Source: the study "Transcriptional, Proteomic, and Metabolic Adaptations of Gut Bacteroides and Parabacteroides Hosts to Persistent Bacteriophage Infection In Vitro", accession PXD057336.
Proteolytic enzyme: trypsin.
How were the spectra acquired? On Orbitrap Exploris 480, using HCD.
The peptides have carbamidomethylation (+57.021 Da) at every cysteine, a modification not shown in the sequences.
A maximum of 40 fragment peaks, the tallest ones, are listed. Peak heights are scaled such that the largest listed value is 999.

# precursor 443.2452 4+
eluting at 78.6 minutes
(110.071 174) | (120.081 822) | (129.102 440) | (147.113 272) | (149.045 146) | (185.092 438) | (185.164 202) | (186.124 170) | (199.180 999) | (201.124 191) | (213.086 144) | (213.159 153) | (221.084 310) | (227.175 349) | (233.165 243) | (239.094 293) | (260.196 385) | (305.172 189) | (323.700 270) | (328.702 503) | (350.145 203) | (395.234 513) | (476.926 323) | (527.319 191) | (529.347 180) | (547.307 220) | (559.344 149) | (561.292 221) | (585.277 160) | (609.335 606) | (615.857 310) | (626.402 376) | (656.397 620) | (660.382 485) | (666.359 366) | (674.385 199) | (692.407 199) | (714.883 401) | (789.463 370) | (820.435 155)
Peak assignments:
m/z 147.11: y1 +K
m/z 260.20: y2 +L
m/z 609.34: y5 +PHD
m/z 305.17: y5 2+
m/z 561.29: y9 2+
m/z 666.36: y11 2+ +PL
m/z 714.88: y12 2+ +P
m/z 476.93: y12 3+
m/z 227.18: b2 +LL
m/z 129.10: y1-H2O
m/z 820.44: y14-NH3 2+
m/z 199.18: a2
m/z 185.09: internal-DP-CO
m/z 213.09: internal-DP
m/z 350.15: internal-PHD
m/z 110.07: imm(H)
m/z 120.08: imm(F)
Peptide candidates:
- LLDPPLHEFVPHDLK (confidence 0.99)
Bonds covered: 7 of 14
Stretches of unproven order: P5-L6, H7-V10, P11-D13
Another precursor seems to contribute: VGKLEFPDALLK [z=3] - b5 527.32, y5 559.34, y6 656.40, b6 674.39